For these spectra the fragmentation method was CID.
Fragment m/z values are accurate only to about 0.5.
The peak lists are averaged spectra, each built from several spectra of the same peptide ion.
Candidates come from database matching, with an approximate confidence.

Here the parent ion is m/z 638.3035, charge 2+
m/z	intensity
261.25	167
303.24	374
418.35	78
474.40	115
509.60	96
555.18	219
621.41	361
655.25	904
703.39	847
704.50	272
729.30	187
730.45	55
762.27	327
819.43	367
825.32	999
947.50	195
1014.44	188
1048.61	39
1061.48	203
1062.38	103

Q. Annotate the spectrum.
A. 303.24 (y2); 474.40 (y8 2+); 555.18 (b5-H2O); 655.25 (b6-NH3); 703.39 (y6); 704.50 (y6 isotope); 729.30 (b7); 730.45 (b7 isotope); 825.32 (b8-NH3); 947.50 (y8); 1061.48 (y9); 1062.38 (y9 isotope)

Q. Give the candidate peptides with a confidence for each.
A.
#1 VDNEDVGIMQR (prob. 99%)

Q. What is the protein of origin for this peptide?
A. V-type proton ATPase catalytic subunit A (vapA, Q76NM6), residues 292 to 302.

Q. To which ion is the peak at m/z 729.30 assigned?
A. That peak, m/z 729.30, is b7: the first 7 residues (VDNEDVG), charge 1+.

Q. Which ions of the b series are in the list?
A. b7.

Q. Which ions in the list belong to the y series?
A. y2, y6, y8 and y9.